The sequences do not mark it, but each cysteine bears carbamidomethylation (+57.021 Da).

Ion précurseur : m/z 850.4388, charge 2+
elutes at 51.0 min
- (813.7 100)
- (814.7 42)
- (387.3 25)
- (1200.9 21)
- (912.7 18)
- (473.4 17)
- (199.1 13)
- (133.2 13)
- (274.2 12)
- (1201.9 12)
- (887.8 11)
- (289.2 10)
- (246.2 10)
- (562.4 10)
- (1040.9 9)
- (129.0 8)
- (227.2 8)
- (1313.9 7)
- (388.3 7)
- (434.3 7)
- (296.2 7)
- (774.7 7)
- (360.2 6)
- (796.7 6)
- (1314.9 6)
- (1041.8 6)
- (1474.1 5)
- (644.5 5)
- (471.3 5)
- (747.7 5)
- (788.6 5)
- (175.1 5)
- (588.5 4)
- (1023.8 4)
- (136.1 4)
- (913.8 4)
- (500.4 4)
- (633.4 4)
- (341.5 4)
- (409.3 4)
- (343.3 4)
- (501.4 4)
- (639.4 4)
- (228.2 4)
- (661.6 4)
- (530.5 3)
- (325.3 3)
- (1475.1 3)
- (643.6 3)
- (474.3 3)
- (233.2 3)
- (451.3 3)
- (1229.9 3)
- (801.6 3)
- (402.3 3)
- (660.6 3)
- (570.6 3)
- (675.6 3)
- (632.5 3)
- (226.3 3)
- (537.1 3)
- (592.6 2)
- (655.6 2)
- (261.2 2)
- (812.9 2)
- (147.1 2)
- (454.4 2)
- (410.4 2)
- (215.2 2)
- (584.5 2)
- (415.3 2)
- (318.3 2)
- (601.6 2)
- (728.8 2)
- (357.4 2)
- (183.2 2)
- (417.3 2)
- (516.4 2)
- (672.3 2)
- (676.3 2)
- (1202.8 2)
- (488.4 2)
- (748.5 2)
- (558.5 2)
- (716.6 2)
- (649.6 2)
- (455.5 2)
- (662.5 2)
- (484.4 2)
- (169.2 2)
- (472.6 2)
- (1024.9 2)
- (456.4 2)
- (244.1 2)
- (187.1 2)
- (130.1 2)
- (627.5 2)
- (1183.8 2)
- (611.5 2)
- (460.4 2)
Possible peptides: {"IICLCQVPQN(deam)IANR": "95%"}
Precursor error: +5.0 ppm
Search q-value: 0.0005
Order not shown by the fragments: I11-A12, N13-R14
Identified fragments: b(2) = 227.2, y(2) = 289.2, b(3) = 387.3, b(3) 13C = 388.3, y(4) = 473.4, y(4) 13C = 474.3, b(4) = 500.4, y(5)-H2O = 570.6, y(5) = 588.5, a(5) = 632.5, b(5) = 660.6, y(6) = 716.6, b(6) = 788.6, y(7) = 813.7, y(7) 13C = 814.7, b(7) = 887.8, y(8) = 912.7, y(8) 13C = 913.8, y(9)-NH3 = 1023.8, y(9)-NH3 13C = 1024.9, y(9) = 1040.9, y(9) 13C = 1041.8, y(10) = 1200.9, y(10) 13C = 1201.9, y(11) = 1313.9, y(11) 13C = 1314.9, y(12) = 1474.1, y(12) 13C = 1475.1

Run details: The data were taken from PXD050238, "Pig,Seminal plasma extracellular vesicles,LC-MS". Taxonomy: Sus scrofa domesticus. Sample conditions: strain: Yorkshire; material: seminal plasma extracellular vesicles; extract: ultracentrifugation-isolated vesicles, urea lysis, FASP trypsin digest. Cleaved with trypsin. Fragmentation: HCD; instrument: Orbitrap Fusion. Fragment m/z values are accurate only to about 0.5.